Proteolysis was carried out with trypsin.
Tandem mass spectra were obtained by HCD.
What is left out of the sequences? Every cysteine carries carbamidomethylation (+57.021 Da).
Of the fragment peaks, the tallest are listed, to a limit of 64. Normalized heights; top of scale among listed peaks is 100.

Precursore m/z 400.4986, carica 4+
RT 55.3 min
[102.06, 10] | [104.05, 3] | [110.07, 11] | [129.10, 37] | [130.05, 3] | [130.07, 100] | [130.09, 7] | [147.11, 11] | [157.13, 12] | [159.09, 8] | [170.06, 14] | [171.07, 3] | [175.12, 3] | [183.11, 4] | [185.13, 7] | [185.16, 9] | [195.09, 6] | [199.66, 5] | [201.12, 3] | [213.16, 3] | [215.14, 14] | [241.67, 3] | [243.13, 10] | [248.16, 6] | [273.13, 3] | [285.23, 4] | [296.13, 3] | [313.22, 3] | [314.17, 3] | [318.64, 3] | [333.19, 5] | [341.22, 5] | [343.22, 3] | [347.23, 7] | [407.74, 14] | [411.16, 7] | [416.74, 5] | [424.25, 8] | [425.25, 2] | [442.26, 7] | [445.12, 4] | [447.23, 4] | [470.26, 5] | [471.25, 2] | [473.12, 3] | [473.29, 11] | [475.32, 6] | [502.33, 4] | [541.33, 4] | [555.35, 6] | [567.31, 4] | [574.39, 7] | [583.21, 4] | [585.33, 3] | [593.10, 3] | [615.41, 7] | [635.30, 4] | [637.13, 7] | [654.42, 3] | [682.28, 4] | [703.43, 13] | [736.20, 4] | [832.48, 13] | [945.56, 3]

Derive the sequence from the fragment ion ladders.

The precursor has m/z 400.4986 and charge 4+, which gives a neutral mass of 1597.965 Da.

y ladder from the C-terminus, baseline water + proton = 19.018:
y1 147.11: +128.09 = K
y2 248.16: +101.05 = T
y3 347.23: +99.07 = V
y4 475.32: +128.09 = K
y5 574.39: +99.07 = V
y6 703.43: +129.04 = E
y7 832.48: +129.05 = E
y8 945.56: +113.08 = L/I
Between the last y ion and the whole peptide (MH+): 653.41 = a gap that this step does not resolve

Reading from the N-terminal end, the b series starts at a proton (1.007):
b 313.22: +312.21 = perhaps R + R
b 555.35: +242.13 = possibly E + L/I, or K + N
b 654.42: +99.07 = V

Combined: (312.21 Da)(242.13 Da)VLEEVKVTK. These steps give only the mass of each gap. L stands for leucine or isoleucine, which have the same mass.

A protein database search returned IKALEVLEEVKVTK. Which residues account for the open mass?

Gap 312.21 -> IKA (312.216)
Gap 242.13 -> LE (242.127)
Peptide mass: 1597.965 Da (calculated).

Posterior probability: 98%
What each peak is: {"147.11": "y1", "248.16": "y2", "347.23": "y3", "475.32": "y4", "574.39": "y5", "703.43": "y6", "832.48": "y7", "416.74": "y7++", "945.56": "y8", "473.29": "y8++", "313.22": "b3", "555.35": "b5", "654.42": "b6", "129.10": "y1-H2O", "130.09": "y1-NH3", "343.22": "y6-H2O++", "407.74": "y7-H2O++", "285.23": "a3", "314.17": "int ALE", "442.26": "int KALE", "102.06": "imm(E)"}